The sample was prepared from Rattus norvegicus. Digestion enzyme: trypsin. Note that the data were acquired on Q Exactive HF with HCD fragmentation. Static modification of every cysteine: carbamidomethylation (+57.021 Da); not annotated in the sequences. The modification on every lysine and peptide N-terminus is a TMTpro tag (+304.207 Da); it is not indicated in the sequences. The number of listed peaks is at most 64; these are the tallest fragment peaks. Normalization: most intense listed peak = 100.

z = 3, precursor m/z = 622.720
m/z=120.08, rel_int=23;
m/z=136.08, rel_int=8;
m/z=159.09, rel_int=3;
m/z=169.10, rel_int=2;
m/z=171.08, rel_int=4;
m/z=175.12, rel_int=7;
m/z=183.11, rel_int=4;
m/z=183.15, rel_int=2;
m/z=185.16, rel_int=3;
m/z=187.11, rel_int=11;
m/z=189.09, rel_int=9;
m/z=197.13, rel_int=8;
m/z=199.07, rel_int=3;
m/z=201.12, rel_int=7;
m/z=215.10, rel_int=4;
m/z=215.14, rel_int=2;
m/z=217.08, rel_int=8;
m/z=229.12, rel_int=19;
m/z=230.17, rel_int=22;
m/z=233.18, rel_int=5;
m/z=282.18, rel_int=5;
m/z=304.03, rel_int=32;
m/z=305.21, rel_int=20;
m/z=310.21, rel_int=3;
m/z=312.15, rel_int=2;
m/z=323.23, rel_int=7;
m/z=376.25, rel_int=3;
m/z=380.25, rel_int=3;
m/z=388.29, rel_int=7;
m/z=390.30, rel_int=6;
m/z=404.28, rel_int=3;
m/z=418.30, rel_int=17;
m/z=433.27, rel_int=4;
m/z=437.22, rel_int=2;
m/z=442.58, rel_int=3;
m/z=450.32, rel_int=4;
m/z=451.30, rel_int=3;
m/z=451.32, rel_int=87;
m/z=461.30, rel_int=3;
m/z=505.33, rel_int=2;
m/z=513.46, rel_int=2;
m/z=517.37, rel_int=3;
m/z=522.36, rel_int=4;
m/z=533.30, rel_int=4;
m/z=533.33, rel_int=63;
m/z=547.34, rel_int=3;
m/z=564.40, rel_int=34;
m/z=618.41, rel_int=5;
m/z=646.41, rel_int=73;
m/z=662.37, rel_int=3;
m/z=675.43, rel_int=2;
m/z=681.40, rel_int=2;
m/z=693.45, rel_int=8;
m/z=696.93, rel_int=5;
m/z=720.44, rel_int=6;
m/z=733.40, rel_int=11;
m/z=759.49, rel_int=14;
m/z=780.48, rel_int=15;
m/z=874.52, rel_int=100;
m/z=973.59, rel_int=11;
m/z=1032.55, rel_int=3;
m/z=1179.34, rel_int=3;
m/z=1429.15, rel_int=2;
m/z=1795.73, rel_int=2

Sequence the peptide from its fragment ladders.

Precursor neutral mass is 1865.138 Da (m/z 622.720, charge state 3+).

Starting from water plus a proton (19.018), the y series reads from the C-terminus:
y1 451.32: +432.30 = K(+304.21)
y2 564.40: +113.08 = L/I
y3 693.45: +129.05 = E
y4 780.48: +87.03 = S
Difference between MH+ and the last y ion: 1085.67 = an unread stretch

b series, N-terminal residue first, counted from a proton (1.007):
b1 418.30: +417.29 = L/I with the terminal +304.21
b2 533.33: +115.03 = D
b3 646.41: +113.08 = L/I
b4 759.49: +113.08 = L/I
b5 874.52: +115.03 = D
b6 973.59: +99.07 = V

Given the precursor mass, the b ion at 973.59 and the y ion at 780.48 break bonds that are 113.08 apart: L/I

Matched to LDILDVLSEIK, 1865.137 Da calc. Note that the steps do not separate L from I.

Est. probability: 99%
Matched peaks: 183.11 (internal LS-H2O), 187.11 (internal DV-CO), 189.09 (internal SE-CO), 199.07 (internal SE-H2O), 201.12 (internal LS), 215.10 (internal DV), 217.08 (internal SE), 229.12 (internal DI), 305.21 (whole tag), 390.30 (a1), 418.30 (b1), 451.32 (y1), 505.33 (a2), 533.33 (b2), 564.40 (y2), 618.41 (a3), 646.41 (b3), 675.43 (y3-H2O), 693.45 (y3), 759.49 (b4), 780.48 (y4), 874.52 (b5), 973.59 (b6)